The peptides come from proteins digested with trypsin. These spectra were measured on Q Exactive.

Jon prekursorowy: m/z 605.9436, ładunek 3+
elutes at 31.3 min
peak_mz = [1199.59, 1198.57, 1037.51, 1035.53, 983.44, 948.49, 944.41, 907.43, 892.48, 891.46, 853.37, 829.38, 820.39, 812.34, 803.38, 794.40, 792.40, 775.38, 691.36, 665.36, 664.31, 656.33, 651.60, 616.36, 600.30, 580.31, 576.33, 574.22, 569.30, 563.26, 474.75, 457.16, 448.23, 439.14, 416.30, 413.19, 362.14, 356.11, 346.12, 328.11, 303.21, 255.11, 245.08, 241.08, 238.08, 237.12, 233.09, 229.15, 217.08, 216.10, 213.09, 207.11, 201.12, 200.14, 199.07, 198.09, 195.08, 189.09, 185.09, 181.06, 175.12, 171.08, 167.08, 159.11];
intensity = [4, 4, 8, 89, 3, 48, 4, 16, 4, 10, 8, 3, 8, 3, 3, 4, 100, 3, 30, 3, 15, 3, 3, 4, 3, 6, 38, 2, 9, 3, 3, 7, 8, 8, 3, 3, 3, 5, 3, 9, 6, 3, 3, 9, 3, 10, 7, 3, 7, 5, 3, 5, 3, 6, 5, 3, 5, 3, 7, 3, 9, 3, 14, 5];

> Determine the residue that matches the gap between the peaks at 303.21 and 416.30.
Observed 113.09, residue mass 113.08, matched to leucine or isoleucine (L/I).

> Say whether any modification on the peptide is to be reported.
Yes: carbamidomethylation on C13.

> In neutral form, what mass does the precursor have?
Evaluating 3 × (m/z − 1.00728) gives 1814.809 Da.

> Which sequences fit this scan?
GSQEDTYSGVTDC(+57.02)IRK
Match confidence: 99%

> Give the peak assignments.
189.09 int DT-28, 198.09 int SQ-18, 199.07 int DT-18, 200.14 y3-17^2, 201.12 int VT, 216.10 int SQ, 217.08 int DT, 245.08 int ED, 255.11 b3-18, 303.21 y2, 328.11 int EDT-18, 346.12 int EDT, 416.30 y3, 474.75 y8^2, 576.33 y4, 691.36 y5, 775.38 y6-17, 792.40 y6, 891.46 y7, 948.49 y8, 1035.53 y9

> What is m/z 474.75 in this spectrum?
m/z 474.75 is identified as y8^2, representing the last 8 residues (GVTDCIRK), charge 2+.

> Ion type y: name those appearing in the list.
y2, y3, y4, y5, y6, y7, y8 and y9.

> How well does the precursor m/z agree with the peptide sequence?
Error -0.8 ppm vs. calculated m/z 605.9441.

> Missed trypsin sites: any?
1, C-terminal to R15.